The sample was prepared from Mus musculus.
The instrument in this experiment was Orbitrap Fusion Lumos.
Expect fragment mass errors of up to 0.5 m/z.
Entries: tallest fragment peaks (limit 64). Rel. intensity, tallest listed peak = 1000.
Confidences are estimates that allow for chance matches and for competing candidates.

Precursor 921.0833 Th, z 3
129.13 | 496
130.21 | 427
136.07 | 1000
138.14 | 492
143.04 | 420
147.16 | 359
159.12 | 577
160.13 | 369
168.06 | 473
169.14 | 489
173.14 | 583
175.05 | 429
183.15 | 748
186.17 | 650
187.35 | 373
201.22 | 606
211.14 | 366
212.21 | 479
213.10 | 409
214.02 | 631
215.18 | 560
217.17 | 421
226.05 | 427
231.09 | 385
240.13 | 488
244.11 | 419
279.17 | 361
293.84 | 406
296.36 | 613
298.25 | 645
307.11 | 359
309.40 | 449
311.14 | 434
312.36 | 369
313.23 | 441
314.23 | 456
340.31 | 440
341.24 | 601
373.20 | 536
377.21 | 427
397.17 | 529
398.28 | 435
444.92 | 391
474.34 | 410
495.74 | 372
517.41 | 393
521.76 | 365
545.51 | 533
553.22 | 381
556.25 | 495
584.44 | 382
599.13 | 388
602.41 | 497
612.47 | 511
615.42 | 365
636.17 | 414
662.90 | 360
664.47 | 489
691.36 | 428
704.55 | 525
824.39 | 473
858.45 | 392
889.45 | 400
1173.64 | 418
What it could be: no confident match
Precursor neutral mass: 2760.228 Da